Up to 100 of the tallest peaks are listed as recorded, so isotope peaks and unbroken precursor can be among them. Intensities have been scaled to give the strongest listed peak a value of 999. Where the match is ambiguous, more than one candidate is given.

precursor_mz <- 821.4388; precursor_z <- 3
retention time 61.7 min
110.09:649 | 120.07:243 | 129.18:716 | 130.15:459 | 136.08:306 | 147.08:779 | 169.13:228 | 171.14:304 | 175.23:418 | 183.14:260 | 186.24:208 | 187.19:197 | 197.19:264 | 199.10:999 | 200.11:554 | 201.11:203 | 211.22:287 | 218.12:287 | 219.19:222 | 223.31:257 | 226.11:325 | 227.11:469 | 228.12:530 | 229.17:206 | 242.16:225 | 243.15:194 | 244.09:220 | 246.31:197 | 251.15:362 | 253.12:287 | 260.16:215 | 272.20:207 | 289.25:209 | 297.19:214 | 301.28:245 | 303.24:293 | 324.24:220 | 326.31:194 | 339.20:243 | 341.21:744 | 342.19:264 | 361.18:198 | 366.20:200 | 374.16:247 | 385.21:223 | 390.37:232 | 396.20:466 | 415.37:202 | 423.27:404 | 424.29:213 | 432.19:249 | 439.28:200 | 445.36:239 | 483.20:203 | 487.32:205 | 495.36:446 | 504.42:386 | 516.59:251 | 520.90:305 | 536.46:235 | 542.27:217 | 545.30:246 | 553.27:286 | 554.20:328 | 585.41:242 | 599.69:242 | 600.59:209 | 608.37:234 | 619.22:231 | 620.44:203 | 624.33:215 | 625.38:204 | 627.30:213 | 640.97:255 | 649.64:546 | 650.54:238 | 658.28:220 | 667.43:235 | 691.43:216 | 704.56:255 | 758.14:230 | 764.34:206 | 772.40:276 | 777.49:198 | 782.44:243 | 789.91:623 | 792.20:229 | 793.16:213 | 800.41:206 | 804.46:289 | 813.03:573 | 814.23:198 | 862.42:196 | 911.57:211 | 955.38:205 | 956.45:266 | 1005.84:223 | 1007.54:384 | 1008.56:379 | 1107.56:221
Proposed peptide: IINITSVHEHTPLPQASAYTAAK (prob. 0.99)
Formula: C110H176N30O34
Precursor mass error: -0.8 ppm
Share of listed intensity explained: 24%
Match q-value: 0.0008
Precursor neutral mass: 2461.295 Da
Marked peaks:
  147.08 y1
  218.12 y2
  289.25 y3
  390.37 y4
  553.27 y5
  624.33 y6
  782.44 y8
  227.11 b2
  341.21 b3
  129.18 y1-H2O
  764.34 y8-H2O
  199.10 a2
  504.42 b9++ or y10++
  1007.54 y10 or b9
  110.09 immonium H
  136.08 immonium Y

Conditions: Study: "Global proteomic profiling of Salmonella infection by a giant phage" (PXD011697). The sample: organism: Salmonella enterica serovar Typhimurium; material: cells; medium: M9CA medium with glucose. The enzyme used for digestion was trypsin. What were the spectra measured on? Orbitrap Fusion Lumos. Fragments were measured at unit resolution, so match them within 0.5 m/z.